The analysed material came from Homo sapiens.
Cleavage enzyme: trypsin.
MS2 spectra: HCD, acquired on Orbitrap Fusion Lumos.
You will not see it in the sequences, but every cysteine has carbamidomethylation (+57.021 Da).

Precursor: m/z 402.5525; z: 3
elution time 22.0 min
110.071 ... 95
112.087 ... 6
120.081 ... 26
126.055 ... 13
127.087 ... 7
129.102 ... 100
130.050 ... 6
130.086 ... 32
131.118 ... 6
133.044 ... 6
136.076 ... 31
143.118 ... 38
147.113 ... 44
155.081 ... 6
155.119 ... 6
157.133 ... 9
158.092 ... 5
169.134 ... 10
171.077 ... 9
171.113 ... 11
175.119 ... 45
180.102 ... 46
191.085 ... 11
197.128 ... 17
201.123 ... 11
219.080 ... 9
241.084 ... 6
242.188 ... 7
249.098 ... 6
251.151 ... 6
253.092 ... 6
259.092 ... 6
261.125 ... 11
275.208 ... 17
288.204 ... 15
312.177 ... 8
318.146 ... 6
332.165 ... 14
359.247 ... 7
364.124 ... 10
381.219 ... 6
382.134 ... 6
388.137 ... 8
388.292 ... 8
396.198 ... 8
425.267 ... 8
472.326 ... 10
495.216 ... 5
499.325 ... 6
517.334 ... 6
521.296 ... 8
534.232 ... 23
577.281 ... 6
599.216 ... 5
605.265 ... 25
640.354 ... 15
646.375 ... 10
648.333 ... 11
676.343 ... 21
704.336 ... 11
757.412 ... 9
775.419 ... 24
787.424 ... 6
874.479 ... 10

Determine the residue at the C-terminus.
Lysine (K).

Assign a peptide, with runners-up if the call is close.
LM[+15.9949]AVEEELKK
Certainty: 95%
Competing matches: LMSVEEELKK, probability 5%

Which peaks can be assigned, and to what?
y1-H2O	129.10
y1	147.11
y1-NH3	130.09
y6	775.42
b2-CH4SO	197.13
y2	275.21
b3	332.17
b2	261.13
y7	874.48
y5	646.38
y6-H2O	757.41
y3	388.29
y4	517.33
y4-H2O	499.33
p-CH4SO+++	381.22